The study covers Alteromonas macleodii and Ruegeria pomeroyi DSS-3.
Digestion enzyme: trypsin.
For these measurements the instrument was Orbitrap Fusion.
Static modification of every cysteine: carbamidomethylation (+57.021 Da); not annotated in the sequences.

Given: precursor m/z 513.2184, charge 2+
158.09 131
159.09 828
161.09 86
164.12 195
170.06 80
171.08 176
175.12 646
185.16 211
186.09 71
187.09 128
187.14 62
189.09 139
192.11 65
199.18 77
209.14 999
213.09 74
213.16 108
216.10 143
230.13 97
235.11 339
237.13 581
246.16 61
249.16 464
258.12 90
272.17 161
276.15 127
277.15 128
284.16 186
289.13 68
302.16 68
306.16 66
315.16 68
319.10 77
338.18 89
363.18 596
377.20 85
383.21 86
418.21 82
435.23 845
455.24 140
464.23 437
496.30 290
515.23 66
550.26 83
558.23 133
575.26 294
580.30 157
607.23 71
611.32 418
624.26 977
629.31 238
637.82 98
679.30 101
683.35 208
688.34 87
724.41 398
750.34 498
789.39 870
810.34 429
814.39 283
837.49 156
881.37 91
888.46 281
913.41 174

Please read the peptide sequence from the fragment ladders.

Neutral mass 1024.422 Da (precursor m/z 513.2184, 2+).

The y-ion series, read from the C-terminus, with a start of 19.018 (water plus a proton):
y1 175.12: +156.10 = R
y2 306.16: +131.04 = M
y3 377.20: +71.04 = A
y4 464.23: +87.03 = S
y5 624.26: +160.03 = C(+57.02)
y6 810.34: +186.08 = W
y7 881.37: +71.03 = A
Subtract the last y ion from the whole peptide (MH+): 144.06 = a gap consistent with G + S

Combined: {144.06}AWCSAMR. These steps give only the mass of each gap.

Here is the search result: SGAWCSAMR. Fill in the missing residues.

SG weighs 144.053, for the gap of 144.06.
The peptide's calculated mass is 1024.422 Da.

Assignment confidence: confident
Annotated peaks: 158.09 -> y1-NH3+; 159.09 -> Imm-W; 175.12 -> y1+; 216.10 -> b3+; 289.13 -> y2-NH3+; 306.16 -> y2+; 319.10 -> internal-CSA; 377.20 -> y3+; 464.23 -> y4+; 624.26 -> y5+; 810.34 -> y6+; 881.37 -> y7+
Probable second peptide in the scan: HVTIPDMGR (2+), giving 237.13 -> b2+; 338.18 -> b3+; 363.18 -> y3+; 575.26 -> y5+; 688.34 -> y6+; 789.39 -> y7+; 888.46 -> y8+